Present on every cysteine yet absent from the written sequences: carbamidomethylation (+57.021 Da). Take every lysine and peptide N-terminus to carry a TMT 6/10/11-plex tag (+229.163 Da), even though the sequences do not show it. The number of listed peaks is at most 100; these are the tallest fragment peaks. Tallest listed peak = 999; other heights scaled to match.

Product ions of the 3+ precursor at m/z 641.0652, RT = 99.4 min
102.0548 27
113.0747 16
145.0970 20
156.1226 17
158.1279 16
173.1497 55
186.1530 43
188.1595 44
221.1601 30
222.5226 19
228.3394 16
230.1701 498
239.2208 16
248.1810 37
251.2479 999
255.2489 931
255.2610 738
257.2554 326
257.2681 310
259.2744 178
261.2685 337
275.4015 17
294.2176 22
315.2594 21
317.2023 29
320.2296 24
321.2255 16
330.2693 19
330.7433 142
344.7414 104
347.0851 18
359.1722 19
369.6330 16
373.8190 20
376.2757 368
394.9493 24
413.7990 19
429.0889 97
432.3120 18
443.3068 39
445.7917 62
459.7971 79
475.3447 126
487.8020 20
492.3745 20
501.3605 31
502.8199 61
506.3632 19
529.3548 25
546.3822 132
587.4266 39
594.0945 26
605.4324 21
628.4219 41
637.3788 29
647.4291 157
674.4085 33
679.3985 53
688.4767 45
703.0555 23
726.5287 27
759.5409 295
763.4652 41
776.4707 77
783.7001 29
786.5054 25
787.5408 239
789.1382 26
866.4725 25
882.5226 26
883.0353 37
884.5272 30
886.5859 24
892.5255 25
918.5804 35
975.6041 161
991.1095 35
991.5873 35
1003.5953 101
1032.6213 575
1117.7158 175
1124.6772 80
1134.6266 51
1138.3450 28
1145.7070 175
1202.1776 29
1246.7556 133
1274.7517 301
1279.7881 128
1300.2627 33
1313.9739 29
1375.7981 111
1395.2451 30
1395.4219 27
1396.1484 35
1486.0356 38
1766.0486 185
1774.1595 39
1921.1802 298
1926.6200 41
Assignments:
ion	m/z
y1	376.2757
y2	475.3447
y3	546.3822
y4	647.4291
y5	776.4707
y8	1003.5953
y9	1134.6266
b1	587.4266
b1++	294.2176
b2	688.4767
b2++	344.7414
b3	787.5408
b4	918.5804
b4++	459.7971
b5	975.6041
b6	1032.6213
b7	1145.7070
b8	1274.7517
b9	1375.7981
y3-NH3	529.3548
b9-H2O++	679.3985
a3	759.5409
a7	1117.7158
a8	1246.7556
precursor	1921.1802
MGGL internal	359.1722
imm(E)	102.0548
tag ion	230.1701
Putative peptide: KTVMGGLETAVK
Assignment confidence: confident, 99%
Precursor error: +2.7 ppm
Intensity explained: 42%
Cleavages seen: 11 of 11
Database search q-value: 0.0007
Neutral mass: 1920.174 Da
Specificity: one end was not made by the enzyme
Residues whose order the peaks leave open: none

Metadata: Material from Cyprinodon variegatus was analysed. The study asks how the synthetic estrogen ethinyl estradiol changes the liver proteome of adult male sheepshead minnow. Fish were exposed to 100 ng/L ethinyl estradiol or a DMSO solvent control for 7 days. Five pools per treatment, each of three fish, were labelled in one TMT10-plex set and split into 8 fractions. The sample: run type: fraction series; material: liver; sex: male; TMT mix: 5 ethinyl estradiol 100 ng/L pools and 5 solvent control (DMSO) pools; time: 7 days exposure. The peptides result from digestion with trypsin. Instrument: LTQ Orbitrap Elite.